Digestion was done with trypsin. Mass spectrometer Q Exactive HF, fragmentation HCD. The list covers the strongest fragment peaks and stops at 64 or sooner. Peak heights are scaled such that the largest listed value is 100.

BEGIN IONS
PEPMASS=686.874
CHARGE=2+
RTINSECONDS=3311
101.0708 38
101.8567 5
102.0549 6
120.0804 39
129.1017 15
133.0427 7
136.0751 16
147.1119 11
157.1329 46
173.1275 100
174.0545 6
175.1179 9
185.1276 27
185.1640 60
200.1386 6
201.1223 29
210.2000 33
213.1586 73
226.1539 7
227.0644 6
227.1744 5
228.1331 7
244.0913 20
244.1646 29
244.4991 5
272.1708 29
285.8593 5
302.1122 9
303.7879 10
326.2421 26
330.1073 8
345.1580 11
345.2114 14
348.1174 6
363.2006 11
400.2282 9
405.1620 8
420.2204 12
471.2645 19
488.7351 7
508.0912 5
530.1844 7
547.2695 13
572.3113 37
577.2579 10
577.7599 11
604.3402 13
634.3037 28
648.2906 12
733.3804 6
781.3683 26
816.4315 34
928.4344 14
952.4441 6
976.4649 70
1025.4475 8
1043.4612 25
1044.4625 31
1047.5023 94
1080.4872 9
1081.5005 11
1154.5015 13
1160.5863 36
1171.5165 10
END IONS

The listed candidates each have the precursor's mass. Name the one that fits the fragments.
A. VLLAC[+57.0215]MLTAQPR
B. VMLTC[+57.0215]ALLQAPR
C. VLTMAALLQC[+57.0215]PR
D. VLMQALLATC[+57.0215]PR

Answer: A
Number of matched b and y ions: 12 for A, 3 for B, 4 for C and 4 for D.

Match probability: 0.99
Peak assignments: 1047.5023 (y9), 213.1586 (b2), 976.4649 (y8), 185.1640 (a2), 101.0708 (Imm-Q), 572.3113 (y5), 1160.5863 (y10), 816.4315 (y7), 272.1708 (y2), 326.2421 (b3), 471.2645 (y4), 345.1580 (int(LAC[+57.0215])), 175.1179 (y1), 400.2282 (y3), 405.1620 (int(C[+57.0215]ML)), 133.0427 (Imm-C(cam)), 488.7351 (y8²⁺)